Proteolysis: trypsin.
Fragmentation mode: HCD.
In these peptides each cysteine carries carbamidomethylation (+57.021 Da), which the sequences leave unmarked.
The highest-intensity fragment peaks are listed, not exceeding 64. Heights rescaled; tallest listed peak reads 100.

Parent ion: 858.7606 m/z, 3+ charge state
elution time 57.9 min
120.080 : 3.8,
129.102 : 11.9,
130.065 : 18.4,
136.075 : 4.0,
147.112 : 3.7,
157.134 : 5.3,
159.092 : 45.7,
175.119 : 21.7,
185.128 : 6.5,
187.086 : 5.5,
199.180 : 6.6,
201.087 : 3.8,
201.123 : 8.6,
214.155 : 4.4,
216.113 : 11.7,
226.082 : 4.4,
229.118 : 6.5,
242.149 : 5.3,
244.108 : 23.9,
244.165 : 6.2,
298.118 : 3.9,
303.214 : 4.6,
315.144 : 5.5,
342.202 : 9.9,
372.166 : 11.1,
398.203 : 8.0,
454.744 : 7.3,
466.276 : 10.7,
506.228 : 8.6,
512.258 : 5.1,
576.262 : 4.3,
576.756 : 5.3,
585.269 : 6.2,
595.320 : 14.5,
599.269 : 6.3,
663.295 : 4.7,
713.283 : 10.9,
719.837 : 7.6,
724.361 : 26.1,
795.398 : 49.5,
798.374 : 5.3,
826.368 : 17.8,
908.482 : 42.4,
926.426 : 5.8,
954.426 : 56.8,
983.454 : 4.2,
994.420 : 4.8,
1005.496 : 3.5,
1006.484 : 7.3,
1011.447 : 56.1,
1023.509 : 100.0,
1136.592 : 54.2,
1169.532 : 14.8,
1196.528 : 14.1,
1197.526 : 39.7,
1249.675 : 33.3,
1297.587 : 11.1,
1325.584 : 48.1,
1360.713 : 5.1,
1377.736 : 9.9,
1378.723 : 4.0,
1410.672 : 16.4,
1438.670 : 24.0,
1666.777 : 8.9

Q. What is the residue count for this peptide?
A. It contains 21 residues.

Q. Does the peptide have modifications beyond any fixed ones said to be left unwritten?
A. Yes. To be listed: cyclisation to pyroglutamate on the N-terminus.

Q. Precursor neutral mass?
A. Neutral mass: 2573.260 Da; formula: (m/z − 1.00728) × 3.

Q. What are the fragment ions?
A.
Y immonium	136.08
int LA-CO	157.13
W immonium	159.09
y1	175.12
int LA	185.13
int AE	201.09
int ID-CO	201.12
int LQ-CO	214.16
int GW-CO	216.11
b2	226.08
int ID	229.12
int LQ	242.15
int GW	244.11
y2	303.21
int WQ	315.14
int LID	342.20
int QGW	372.17
y6++	398.20
y7++	454.74
y3	466.28
b9++	506.23
y8++	512.26
y4	595.32
b10++	599.27
b11++	663.30
b6	713.28
b12++	719.84
y5	724.36
y6	795.40
a7	798.37
b7	826.37
y7	908.48
a8	926.43
b8	954.43
a9	983.45
b9-NH3	994.42
y8-H2O	1005.50
y8-NH3	1006.48
b9	1011.45
y8	1023.51
y9	1136.59
a10	1169.53
b10	1197.53
y10	1249.68
a11	1297.59
b11	1325.58
y11-NH3	1360.71
y11	1377.74
a12	1410.67
b12	1438.67
b14	1666.78

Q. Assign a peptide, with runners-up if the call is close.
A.
1. (pyro)-QNDSERLQGWQLIDLAEEYKR (confidence 99%)

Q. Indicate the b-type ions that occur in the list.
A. b2, b6, b7, b8, b9, b10, b11, b12 and b14.

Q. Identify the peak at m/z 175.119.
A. The ion observed at m/z 175.119 is y1. It represents the last residue (R), charge 1+.